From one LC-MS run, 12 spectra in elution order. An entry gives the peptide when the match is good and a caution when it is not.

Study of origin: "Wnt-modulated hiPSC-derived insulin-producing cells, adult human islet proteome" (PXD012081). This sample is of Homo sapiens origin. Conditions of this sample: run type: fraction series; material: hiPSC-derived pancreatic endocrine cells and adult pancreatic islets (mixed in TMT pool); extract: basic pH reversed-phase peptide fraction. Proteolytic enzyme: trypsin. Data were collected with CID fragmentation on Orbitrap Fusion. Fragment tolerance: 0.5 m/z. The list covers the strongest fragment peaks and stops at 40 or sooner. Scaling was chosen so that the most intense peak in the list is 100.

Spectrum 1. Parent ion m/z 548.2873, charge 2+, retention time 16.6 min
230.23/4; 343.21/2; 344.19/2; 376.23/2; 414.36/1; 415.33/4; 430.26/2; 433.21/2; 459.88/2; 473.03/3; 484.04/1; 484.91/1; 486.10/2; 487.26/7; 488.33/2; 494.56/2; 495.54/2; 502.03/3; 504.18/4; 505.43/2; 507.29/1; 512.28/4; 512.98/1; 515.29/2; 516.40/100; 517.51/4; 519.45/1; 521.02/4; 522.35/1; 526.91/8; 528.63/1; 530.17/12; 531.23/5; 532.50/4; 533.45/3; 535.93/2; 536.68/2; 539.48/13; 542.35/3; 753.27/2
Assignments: 343.21 -> b1 +(tmt)-L, 539.48 -> precursor-H2O 2+
Proposed peptides:
#1 (tmt)-LSDGTM(ox)AR - 0.90
PTMs: a TMT 6/10/11-plex tag on the N-terminus and oxidation on M6
Protein's organism: Homo sapiens
Neutral mass: 1094.560 Da

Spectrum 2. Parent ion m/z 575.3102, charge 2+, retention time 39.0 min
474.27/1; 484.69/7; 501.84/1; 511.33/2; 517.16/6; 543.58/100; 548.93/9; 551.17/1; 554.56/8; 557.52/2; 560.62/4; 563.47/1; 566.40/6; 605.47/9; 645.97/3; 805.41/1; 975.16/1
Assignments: 474.27 -> b2 +(tmt)-DE, 566.40 -> precursor-H2O 2+
Proposed peptides:
#1 (tmt)-DELM(ox)AAVR - 0.90
PTMs: a TMT 6/10/11-plex tag on the N-terminus and oxidation on M4
Protein's organism: Homo sapiens
Neutral mass: 1148.606 Da

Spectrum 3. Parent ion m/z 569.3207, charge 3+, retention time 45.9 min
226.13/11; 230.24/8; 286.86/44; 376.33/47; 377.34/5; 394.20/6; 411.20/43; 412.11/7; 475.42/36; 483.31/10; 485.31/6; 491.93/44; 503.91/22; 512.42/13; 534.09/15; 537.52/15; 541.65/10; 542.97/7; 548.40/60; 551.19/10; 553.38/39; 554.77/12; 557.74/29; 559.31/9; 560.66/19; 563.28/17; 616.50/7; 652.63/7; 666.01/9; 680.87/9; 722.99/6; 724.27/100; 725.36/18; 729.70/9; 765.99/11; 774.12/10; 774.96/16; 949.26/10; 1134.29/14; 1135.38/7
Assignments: 376.33 -> y1 +K(tmt), 286.86 -> y3 2+ +PV, 491.93 -> y7 2+, 724.27 -> b4, 411.20 -> b5 2+ +P, 949.26 -> b6 +Q, 503.91 -> b7 2+ +G, 1134.29 -> b8 +Q, 616.50 -> b9 2+ +P, 666.01 -> b10 2+ +V, 475.42 -> b6 2+ or y2, 563.28 -> precursor-H2O 3+, 377.34 -> y1 M+1, 725.36 -> b4 M+1, 1135.38 -> b8 M+1
Proposed peptides:
#1 (tmt)-TETYPQGQPVK(tmt) - 0.95
PTMs: a TMT 6/10/11-plex tag on the N-terminus and a TMT 6/10/11-plex tag on K11
Protein's organism: Homo sapiens
Neutral mass: 1704.940 Da

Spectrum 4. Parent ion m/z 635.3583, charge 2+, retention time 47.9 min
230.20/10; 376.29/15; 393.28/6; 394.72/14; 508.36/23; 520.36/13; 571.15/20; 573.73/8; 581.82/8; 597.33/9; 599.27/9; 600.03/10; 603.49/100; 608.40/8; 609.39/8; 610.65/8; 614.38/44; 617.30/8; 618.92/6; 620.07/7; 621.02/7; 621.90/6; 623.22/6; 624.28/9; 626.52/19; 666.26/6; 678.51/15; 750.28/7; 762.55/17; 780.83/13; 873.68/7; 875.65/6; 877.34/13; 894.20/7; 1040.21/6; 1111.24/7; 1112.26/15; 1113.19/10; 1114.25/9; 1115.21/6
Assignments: 376.29 -> y1 +K(tmt), 520.36 -> y3 +SG, 762.55 -> y5 +EI, 877.34 -> y6 +D, 393.28 -> b1 +(tmt)-Y, 508.36 -> b2 +D, 750.28 -> b4 +EI, 626.52 -> precursor-H2O 2+
Proposed peptides:
#1 (tmt)-YDEISGK(tmt) - 0.75
#2 (tmt)-YDTPTSK(tmt) - 0.15
The evidence is split between these peptides.
Neutral mass: 1268.702 Da

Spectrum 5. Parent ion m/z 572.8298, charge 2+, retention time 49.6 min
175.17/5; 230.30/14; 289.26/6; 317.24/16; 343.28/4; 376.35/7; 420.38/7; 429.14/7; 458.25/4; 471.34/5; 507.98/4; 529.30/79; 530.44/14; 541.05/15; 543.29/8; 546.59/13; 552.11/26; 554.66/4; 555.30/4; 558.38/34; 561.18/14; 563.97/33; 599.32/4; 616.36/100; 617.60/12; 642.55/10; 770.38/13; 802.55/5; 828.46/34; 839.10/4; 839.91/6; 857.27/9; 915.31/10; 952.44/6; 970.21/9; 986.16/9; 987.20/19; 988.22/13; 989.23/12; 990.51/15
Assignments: 175.17 -> y1 +R, 616.36 -> y5, 828.46 -> y7 +PD, 317.24 -> b1 +(tmt)-S, 529.30 -> b3 +PD, 770.38 -> b5 +LQ, 599.32 -> y5-NH3, 952.44 -> b7-H2O, 289.26 -> a1, 563.97 -> precursor-H2O 2+, 530.44 -> b3 M+1
Proposed peptides:
#1 (tmt)-SPDLQSLR - 0.99
PTMs: a TMT 6/10/11-plex tag on the N-terminus
Neutral mass: 1143.645 Da

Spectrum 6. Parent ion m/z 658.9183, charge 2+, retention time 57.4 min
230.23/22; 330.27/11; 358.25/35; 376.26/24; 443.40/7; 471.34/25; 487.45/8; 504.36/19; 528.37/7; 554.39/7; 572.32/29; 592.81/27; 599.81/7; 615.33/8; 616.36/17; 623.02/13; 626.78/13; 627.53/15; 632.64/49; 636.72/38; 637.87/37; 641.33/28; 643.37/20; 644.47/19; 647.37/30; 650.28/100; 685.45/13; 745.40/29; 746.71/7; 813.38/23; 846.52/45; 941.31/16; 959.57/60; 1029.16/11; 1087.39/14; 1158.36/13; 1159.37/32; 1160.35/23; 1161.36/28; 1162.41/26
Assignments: 376.26 -> y1 +K(tmt), 504.36 -> y2 +Q, 745.40 -> y4 +LQ, 846.52 -> y5 +T, 959.57 -> y6 +L, 358.25 -> b1 +(tmt)-Q, 471.34 -> b2 +L, 572.32 -> b3 +T, 685.45 -> b4 +L, 813.38 -> b5 +Q, 615.33 -> y3-NH3, 554.39 -> b3-H2O, 330.27 -> a1, 443.40 -> a2, 650.28 -> precursor-H2O 2+
Proposed peptides:
#1 (tmt)-QLTLQQK(tmt) - 0.99
PTMs: a TMT 6/10/11-plex tag on the N-terminus and a TMT 6/10/11-plex tag on K7
Protein's organism: Homo sapiens
Neutral mass: 1315.822 Da

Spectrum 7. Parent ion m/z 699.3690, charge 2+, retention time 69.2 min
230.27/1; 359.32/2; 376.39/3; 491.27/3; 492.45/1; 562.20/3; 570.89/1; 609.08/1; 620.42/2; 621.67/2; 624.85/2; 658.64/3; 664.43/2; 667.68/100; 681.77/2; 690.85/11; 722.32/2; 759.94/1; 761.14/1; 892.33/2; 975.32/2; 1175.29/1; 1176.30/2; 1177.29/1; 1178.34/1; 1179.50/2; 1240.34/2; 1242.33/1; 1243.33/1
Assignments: 376.39 -> y1 +K(tmt), 562.20 -> y2 +W, 722.32 -> y3 +C(cam)
Proposed peptides:
#1 (tmt)-EM(ox)GLC(cam)WK(tmt) - 0.90
PTMs: a TMT 6/10/11-plex tag on the N-terminus, oxidation on M2, carbamidomethylation on C5 and a TMT 6/10/11-plex tag on K7
Protein's organism: Homo sapiens
Neutral mass: 1396.723 Da

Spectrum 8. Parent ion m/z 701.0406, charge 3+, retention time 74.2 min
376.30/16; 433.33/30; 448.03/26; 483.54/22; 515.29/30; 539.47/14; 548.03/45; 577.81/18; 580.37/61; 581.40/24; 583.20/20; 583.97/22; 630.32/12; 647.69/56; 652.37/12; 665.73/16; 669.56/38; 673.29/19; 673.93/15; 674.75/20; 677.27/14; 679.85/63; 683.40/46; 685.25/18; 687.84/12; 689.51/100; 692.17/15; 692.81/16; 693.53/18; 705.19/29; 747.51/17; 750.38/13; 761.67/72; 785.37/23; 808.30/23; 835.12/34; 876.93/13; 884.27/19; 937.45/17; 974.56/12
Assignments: 376.30 -> y1 +K(tmt), 433.33 -> y2 +G, 580.37 -> y3 +F, 693.53 -> y4 +I, 515.29 -> b3 +(tmt)-AVD, 448.03 -> b6 2+ +QHN, 483.54 -> b7 2+ +A, 548.03 -> b8 2+ +E, 583.20 -> b9 2+ +A, 647.69 -> b10 2+ +Q, 705.19 -> b11 2+ +D, 761.67 -> b12 2+ +I, 835.12 -> b13 2+ +F, 581.40 -> y3 M+1
Proposed peptides:
#1 (tmt)-AVDQHNAEAQDIFGK(tmt) - 0.99
PTMs: a TMT 6/10/11-plex tag on the N-terminus and a TMT 6/10/11-plex tag on K15
Protein's organism: Homo sapiens
Neutral mass: 2100.100 Da

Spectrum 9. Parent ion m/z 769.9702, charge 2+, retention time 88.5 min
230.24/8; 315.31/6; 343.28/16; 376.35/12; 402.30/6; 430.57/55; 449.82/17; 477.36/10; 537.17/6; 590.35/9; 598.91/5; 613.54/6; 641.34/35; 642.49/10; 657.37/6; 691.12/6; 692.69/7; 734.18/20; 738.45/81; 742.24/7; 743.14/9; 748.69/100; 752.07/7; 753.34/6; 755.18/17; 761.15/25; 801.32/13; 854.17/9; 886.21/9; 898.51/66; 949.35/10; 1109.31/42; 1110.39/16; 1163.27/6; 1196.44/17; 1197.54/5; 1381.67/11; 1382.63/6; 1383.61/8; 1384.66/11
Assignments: 376.35 -> y1 +K(tmt), 477.36 -> y2 +T, 590.35 -> y3 +L, 801.32 -> y5 +PN, 898.51 -> y6 +P, 449.82 -> y6 2+, 1109.31 -> y8 +PN, 1196.44 -> y9 +S, 598.91 -> y9 2+, 343.28 -> b1 +(tmt)-L, 430.57 -> b2 +S, 641.34 -> b4 +PN, 738.45 -> b5 +P, 949.35 -> b7 +PN, 315.31 -> a1, 402.30 -> a2, 613.54 -> a4, 761.15 -> precursor-H2O 2+, 642.49 -> b4 M+1, 1110.39 -> y8 M+1, 1197.54 -> y9 M+1
Proposed peptides:
#1 (tmt)-LSPNPPNLTK(tmt) - 0.99
PTMs: a TMT 6/10/11-plex tag on the N-terminus and a TMT 6/10/11-plex tag on K10
Protein's organism: Homo sapiens
Neutral mass: 1537.926 Da

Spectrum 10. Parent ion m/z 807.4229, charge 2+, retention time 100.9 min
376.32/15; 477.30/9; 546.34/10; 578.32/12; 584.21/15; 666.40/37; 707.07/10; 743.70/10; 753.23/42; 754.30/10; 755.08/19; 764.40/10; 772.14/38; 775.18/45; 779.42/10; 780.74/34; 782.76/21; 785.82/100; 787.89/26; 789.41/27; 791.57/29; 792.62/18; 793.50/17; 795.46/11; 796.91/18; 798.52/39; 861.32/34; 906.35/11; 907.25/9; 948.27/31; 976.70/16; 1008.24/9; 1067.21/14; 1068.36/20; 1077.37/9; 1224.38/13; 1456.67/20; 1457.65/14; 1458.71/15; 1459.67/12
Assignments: 376.32 -> y1 +K(tmt), 477.30 -> y2 +T, 578.32 -> y3 +T, 764.40 -> y4 +W, 861.32 -> y5 +P, 948.27 -> y6 +S, 1077.37 -> y7 +E, 1224.38 -> y8 +F, 666.40 -> b3 +(tmt)-C(cam)FE, 753.23 -> b4 +S, 798.52 -> precursor-H2O 2+, 754.30 -> b4 M+1
Proposed peptides:
#1 (tmt)-C(cam)FESPWTTK(tmt) - 0.99
PTMs: a TMT 6/10/11-plex tag on the N-terminus, carbamidomethylation on C1 and a TMT 6/10/11-plex tag on K9
Protein's organism: Homo sapiens
Neutral mass: 1612.831 Da

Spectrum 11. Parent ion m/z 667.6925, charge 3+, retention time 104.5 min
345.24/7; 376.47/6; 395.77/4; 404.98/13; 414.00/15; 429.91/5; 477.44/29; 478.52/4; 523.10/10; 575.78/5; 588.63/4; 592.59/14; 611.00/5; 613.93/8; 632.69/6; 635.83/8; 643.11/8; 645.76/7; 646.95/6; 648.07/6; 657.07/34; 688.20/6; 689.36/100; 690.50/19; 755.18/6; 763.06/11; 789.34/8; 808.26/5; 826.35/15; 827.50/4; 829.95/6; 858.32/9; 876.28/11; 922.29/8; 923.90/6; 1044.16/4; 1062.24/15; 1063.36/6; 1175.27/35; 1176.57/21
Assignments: 477.44 -> y2 +TK(tmt), 689.36 -> y4 +PD, 826.35 -> y5 +H, 414.00 -> y5 2+, 404.98 -> y8 3+ +SWI, 829.95 -> y12 2+, 688.20 -> b4, 789.34 -> b5 +T, 876.28 -> b6 +S, 1062.24 -> b7 +W, 1175.27 -> b8 +I, 763.06 -> b11 2+ +HPD, 808.26 -> y5-H2O, 858.32 -> b6-H2O, 657.07 -> b9 2+ or y9 2+, 478.52 -> y2 M+1, 690.50 -> y4 M+1, 827.50 -> y5 M+1, 1063.36 -> b7 M+1
Proposed peptides:
#1 (tmt)-INC(cam)ATSWIHPDTK(tmt) - 0.99
PTMs: a TMT 6/10/11-plex tag on the N-terminus, carbamidomethylation on C3 and a TMT 6/10/11-plex tag on K13
Protein's organism: Homo sapiens
Neutral mass: 2000.056 Da

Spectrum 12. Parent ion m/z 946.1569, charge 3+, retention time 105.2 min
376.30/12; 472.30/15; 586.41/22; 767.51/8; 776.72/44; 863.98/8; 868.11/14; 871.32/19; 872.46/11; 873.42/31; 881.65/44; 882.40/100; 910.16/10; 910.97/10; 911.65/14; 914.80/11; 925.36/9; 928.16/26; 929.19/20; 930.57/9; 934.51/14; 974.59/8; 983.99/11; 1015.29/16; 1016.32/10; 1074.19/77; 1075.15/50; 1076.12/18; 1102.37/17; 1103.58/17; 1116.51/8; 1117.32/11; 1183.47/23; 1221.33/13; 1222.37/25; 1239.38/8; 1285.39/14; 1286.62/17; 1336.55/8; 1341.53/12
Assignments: 376.30 -> y1 +K(tmt), 871.32 -> y6, 928.16 -> y7 +G, 1015.29 -> y8 +S, 1102.37 -> y9 +S, 776.72 -> y13 2+, 882.40 -> y15 2+ +PN, 1183.47 -> y20 2+, 1074.19 -> b7, 1285.39 -> b9 +PN, 868.11 -> b13 2+, 911.65 -> b14 2+ +S, 586.41 -> y3 or b8 2+, 1239.38 -> y10 or y21 2+, 872.46 -> y6 M+1, 1016.32 -> y8 M+1, 1075.15 -> b7 M+1
Proposed peptides:
#1 (tmt)-EIPFNEDPNPNTHSSGPSTPLK(tmt) - 0.99
PTMs: a TMT 6/10/11-plex tag on the N-terminus and a TMT 6/10/11-plex tag on K22
Protein's organism: Homo sapiens
Neutral mass: 2835.449 Da